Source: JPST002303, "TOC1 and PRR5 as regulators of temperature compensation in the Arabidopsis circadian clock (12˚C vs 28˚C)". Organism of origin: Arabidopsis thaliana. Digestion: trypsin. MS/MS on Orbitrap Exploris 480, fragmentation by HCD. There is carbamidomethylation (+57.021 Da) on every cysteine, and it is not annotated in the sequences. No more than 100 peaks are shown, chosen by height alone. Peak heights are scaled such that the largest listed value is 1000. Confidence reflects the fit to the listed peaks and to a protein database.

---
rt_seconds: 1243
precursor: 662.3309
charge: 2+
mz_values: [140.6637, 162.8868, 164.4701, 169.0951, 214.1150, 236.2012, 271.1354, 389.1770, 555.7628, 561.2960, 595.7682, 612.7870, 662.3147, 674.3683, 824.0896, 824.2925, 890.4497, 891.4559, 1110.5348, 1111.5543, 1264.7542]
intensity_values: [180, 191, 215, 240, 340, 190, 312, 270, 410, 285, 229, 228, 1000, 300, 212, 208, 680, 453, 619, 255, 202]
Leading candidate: VNGYSEIEREK (near certain)
Chemical formula: C56H90N16O21
Explained intensity: 52%
Backbone bonds with an ion: 6 of 10
From protein: ATP synthase subunit b, chloroplastic (atpF, P56759)
Protein positions: 97-107
Species: Arabidopsis thaliana
Order taken from the database: S5-E6, E8-K11
Peaks accounted for: 214.1150 = b2, 271.1354 = b3, 555.7628 = y9(2+), 561.2960 = y4, 612.7870 = y10(2+), 674.3683 = y5, 890.4497 = y7, 891.4559 = y7+i, 1110.5348 = y9